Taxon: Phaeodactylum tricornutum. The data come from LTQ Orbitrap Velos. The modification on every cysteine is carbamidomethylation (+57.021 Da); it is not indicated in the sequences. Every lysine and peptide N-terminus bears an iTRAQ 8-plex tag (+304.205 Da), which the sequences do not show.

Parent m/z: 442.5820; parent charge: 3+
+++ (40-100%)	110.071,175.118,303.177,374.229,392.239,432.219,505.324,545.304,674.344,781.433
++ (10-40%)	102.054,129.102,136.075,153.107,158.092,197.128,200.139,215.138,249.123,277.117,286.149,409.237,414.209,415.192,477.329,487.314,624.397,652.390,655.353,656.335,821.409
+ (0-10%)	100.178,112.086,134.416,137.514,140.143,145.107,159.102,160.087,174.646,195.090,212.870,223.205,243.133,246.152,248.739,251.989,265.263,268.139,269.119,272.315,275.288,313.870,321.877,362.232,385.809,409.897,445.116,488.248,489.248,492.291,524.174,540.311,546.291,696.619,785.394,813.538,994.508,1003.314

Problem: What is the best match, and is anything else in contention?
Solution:
* SIFEIEGAR - 99%

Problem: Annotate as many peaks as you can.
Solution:
102.054 → Imm-E
112.086 → Imm-R-NH3
158.092 → y1-NH3
175.118 → y1
215.138 → internal EI-CO
243.133 → internal EI
246.152 → y2
249.123 → internal FE-CO
277.117 → internal FE
286.149 → y3-NH3
303.177 → y3
392.239 → b1
414.209 → y4-H2O
415.192 → y4-NH3
432.219 → y4
477.329 → a2
487.314 → b2-H2O
505.324 → b2
545.304 → y5
624.397 → a3
652.390 → b3
656.335 → y6-H2O
674.344 → y6
781.433 → b4
821.409 → y7

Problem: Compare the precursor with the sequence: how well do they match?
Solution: The calculated value is m/z 442.5837, and the resulting error is -3.9 ppm.

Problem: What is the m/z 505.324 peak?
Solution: Identity of m/z 505.324: b2 - the first 2 residues (SI), charge 1+.

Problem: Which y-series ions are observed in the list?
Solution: y1, y2, y3, y4, y5, y6 and y7.

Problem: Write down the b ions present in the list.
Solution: b1, b2, b3 and b4.